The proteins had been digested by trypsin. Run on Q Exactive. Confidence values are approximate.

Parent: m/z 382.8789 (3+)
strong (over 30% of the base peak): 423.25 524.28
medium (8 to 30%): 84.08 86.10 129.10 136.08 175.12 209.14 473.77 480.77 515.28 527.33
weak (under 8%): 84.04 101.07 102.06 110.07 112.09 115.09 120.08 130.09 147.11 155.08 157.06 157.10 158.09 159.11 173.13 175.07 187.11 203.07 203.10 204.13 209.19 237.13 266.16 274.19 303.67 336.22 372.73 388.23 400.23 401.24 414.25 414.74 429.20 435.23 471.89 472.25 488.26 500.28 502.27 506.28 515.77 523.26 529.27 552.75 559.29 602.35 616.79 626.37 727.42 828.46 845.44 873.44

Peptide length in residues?
The peptide is 10 residues long.

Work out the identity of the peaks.
y9++ 524.28
y7++ 423.25
y8++ 480.77
y1 175.12
y9-H2O++ 515.28
a2 159.11
y6-NH3 727.42
y5-NH3 626.37
imm. R-NH3 112.09
y7-H2O++ 414.25
b2 187.11
int. SD 203.07
y9-NH3++ 515.77
y7-NH3 828.46
y8-NH3++ 472.25
y1-NH3 158.09
y7-NH3++ 414.74
y3 388.23
y2 274.19
a8 845.44
int. TT 203.10
int. SD-CO 175.07
y6++ 372.73
b8 873.44

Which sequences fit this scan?
1. VSDTTVRNVR - almost certain

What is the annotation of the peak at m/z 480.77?
m/z 480.77 corresponds to y8++, i.e. the last 8 residues (DTTVRNVR), charge 2+.

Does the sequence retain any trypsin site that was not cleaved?
The sequence shows 1: after R7.

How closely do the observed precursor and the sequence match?
Theoretical m/z 382.8790; mass error -0.4 ppm.